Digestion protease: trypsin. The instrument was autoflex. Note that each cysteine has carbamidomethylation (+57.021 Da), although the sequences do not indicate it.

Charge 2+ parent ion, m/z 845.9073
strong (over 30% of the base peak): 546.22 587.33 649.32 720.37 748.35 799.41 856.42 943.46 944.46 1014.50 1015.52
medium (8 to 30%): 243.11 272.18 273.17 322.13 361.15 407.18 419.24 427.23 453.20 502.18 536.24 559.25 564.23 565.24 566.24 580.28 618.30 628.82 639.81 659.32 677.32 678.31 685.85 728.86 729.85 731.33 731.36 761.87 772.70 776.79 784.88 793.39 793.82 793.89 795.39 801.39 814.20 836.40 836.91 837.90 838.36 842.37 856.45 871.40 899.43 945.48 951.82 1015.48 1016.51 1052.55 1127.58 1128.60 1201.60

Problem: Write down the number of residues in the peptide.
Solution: 17 residues.

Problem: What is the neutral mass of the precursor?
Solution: From (m/z − 1.00728) × 2 we get 1689.800 Da.

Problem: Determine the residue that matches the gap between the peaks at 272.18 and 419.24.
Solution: Gap 147.06: phenylalanine (F), residue mass 147.07.

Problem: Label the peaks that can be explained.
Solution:
y2 272.18
y3 419.24
y5 587.33
y7 799.41
y8 856.42
y9 943.46
y10 1014.50
y11 1127.58
y15++ 728.86
b6 564.23
b7 677.32
b8 748.35
y16-H2O++ 793.39
y16-NH3++ 793.89
b4-H2O 361.15
b6-H2O 546.22
b7-H2O 659.32
b8-NH3 731.33
a6 536.24
a7 649.32
a8 720.37
parent-H2O++ 836.91
y9 isotope 944.46
y11 isotope 1128.60

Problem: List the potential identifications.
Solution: SFSGGQLASGPDPAFPR (99%)

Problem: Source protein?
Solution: Dual oxidase 2 (DUOX2, Q9NRD8), residues 197 to 213.

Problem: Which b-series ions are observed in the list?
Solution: b6, b7 and b8.